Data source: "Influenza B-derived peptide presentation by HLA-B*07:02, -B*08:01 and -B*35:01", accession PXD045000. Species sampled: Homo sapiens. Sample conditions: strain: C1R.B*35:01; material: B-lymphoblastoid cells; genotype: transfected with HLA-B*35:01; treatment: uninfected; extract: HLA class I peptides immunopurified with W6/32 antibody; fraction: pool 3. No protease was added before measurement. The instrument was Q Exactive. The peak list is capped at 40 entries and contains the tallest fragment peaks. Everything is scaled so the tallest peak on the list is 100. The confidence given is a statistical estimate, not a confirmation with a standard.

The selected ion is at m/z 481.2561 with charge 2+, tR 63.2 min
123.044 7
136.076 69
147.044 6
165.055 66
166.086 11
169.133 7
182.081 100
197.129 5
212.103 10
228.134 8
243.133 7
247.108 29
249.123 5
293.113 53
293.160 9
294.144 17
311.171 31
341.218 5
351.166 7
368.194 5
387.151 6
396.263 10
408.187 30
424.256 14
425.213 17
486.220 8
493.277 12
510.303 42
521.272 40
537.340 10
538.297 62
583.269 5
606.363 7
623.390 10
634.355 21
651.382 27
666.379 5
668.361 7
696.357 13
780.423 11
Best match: NPVGGLLEY, 99%
Modified residues: none; Calculated monoisotopic mass: 960.4916 Da; Mass error: +6.2 ppm; Matched intensity: 76%; Bond coverage: 7 of 8
Assigned peaks:
182.081 y1
136.076 immonium Y
538.297 b6
293.113 y2-H2O
510.303 a6
521.272 b6-NH3
311.171 b3
408.187 b5-NH3
651.382 b7
634.355 b7-NH3
425.213 b5
294.144 b3-NH3
424.256 int PVGGL
780.423 b8
623.390 a7
212.103 b2
537.340 int PVGGLL
293.160 b3-H2O
228.134 int GGL
169.133 int PV-CO
351.166 b4-NH3
243.133 int LE
368.194 b4
197.129 int PV
341.218 int GGLL